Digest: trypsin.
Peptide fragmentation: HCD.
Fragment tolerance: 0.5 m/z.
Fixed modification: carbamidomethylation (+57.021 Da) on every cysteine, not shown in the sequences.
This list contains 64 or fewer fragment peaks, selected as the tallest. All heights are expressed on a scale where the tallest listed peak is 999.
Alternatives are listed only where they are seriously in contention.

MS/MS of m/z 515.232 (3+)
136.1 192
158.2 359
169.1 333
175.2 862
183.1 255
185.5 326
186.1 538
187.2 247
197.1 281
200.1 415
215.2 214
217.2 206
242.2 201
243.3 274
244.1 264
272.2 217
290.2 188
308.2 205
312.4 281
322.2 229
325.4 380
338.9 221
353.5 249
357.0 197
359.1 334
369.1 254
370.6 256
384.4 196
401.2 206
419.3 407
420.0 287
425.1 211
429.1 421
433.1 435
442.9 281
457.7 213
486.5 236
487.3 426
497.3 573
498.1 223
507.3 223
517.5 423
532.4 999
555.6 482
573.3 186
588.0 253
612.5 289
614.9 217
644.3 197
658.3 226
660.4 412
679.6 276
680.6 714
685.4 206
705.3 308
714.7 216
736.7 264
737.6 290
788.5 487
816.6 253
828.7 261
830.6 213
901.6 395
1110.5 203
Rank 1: ANALHNDEM[Oxidation]LEDR
ID confidence: 0.99
Modifications: oxidation on M9
Chemical formula: C61H98N20O25S
Source protein: Large ribosomal subunit protein uL22 (rplV, Q9RXJ7)
Position in protein: 77-89
Organism: Deinococcus radiodurans
Residues whose order the peaks leave open: A1-N2, N6-D7
Ions assigned: 175.2 is y1; 290.2 is y2; 419.3 is y3; 532.4 is y4; 679.6 is y5; 588.0 is y9++; 644.3 is y10++; 186.1 is b2; 507.3 is b5; 369.1 is b7++; 433.1 is b8++; 685.4 is b12++; 272.2 is y2-H2O; 401.2 is y3-H2O; 158.2 is a2